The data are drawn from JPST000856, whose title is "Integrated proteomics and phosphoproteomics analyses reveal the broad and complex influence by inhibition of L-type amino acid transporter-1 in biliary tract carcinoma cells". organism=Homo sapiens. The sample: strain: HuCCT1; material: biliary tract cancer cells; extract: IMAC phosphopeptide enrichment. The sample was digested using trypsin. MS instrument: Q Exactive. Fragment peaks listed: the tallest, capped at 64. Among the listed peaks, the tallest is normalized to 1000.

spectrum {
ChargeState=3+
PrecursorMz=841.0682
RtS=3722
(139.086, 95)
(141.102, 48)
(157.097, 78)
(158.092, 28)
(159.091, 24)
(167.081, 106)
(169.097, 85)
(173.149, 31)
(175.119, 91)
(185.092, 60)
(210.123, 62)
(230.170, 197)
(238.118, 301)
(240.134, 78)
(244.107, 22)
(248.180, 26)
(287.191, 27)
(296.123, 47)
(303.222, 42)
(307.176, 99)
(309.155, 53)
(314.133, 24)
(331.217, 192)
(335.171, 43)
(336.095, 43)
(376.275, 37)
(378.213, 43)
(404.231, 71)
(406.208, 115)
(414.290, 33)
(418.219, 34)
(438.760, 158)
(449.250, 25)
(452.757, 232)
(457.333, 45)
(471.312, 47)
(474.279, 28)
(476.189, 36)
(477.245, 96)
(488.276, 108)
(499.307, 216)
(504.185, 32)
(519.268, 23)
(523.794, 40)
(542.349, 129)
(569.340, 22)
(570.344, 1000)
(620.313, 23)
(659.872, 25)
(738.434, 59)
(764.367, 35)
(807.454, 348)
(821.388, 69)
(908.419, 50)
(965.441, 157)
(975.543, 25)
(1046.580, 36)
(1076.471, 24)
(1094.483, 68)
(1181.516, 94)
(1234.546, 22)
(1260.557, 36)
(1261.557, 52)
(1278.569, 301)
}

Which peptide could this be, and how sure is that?
(+229.16)-TPAAPAS(+79.97)PAAVPSEGSGGSTTGWR
Est. probability: 99%

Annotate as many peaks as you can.
570.344 (b4) | 807.454 (b7-98) | 1278.569 (y13) | 499.307 (b3) | 230.170 (cleaved tag) | 331.217 (b1) | 965.441 (y10) | 542.349 (a4) | 167.081 (internal-PS-18) | 1181.516 (y12) | 175.119 (y1) | 169.097 (internal-PA) | 240.134 (internal-PAA) | 157.097 (internal-PS-28) | 821.388 (y8) | 1094.483 (y11) | 185.092 (internal-PS) | 738.434 (b6) | 1261.557 (y13-18 isotope) | 908.419 (y9) | 141.102 (internal-PA-28) | 471.312 (a3) | 296.123 (internal-PSE-18) | 336.095 (internal-PAS(+79.97)) | 303.222 (a1) | 1046.580 (b10-98) | 1260.557 (y13-18) | 764.367 (y7) | 418.219 (y3) | 504.185 (internal-PAS(+79.97)PA) | 158.092 (y1-17) | 975.543 (b9-98) | 314.133 (internal-PSE) | 159.091 (Imm-W) | 1076.471 (y11-18) | 620.313 (y5) | 519.268 (y4) | 244.107 (internal-GW)

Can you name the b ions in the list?
b1, b3, b4 and b6.